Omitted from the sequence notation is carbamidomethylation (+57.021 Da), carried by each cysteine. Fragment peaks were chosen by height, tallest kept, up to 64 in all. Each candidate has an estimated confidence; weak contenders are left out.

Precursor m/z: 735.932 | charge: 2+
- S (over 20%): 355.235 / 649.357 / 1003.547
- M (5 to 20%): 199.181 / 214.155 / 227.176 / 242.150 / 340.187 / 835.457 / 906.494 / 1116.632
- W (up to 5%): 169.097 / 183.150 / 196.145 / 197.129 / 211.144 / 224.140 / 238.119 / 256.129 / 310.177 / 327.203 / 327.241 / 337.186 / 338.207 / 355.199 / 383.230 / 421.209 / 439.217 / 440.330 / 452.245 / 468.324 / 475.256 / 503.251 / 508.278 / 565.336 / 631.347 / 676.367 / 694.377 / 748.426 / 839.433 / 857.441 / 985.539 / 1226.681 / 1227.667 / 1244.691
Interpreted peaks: PA internal = 169.097 | LP-CO internal = 183.150 | VP internal = 197.129 | a2 = 199.181 | LP internal = 211.144 | LQ-CO internal = 214.155 | b2 = 227.176 | PAS-H2O internal = 238.119 | LQ internal = 242.150 | PAS internal = 256.129 | y2 = 310.177 | a3 = 327.241 | b3-NH3 = 338.207 | PIE internal = 340.187 | PASV internal = 355.199 | b3 = 355.235 | y3-H2O = 421.209 | y3 = 439.217 | b4 = 468.324 | PIEY internal = 503.251 | PASVPI internal = 565.336 | y5-H2O = 631.347 | y5 = 649.357 | y6 = 748.426 | y7 = 835.457 | y8 = 906.494 | y9-H2O = 985.539 | y9 = 1003.547 | y10 = 1116.632 | y11-H2O = 1226.681 | y11-NH3 = 1227.667 | y11 = 1244.691
Top candidate: ILQLPASVPIEYK (prob. 99%)
PTMs: none | Formula: C70H115N15O19 | Monoisotopic mass: 1469.8494 Da | Share of listed intensity explained: 93% | Backbone bonds with an ion: 9 of 12 | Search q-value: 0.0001 | From protein: eIF-4F 25 kDa subunit (LOC113493432, A0A7E5VG01) | Position in protein: 200-212 | Stretches of unproven order: P9-I10, Y12-K13

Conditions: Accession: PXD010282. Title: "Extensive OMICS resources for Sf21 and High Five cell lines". Species listed for the study: Spodoptera frugiperda and Trichoplusia ni. Experimental condition: strain: High Five; material: cells; extract: tryptic peptides, high pH reversed-phase prefractionated; method: MaxQuant Andromeda peak list, HCD FTMS. Digestion was done with trypsin. Note that fragments of known charge are reported as if singly charged.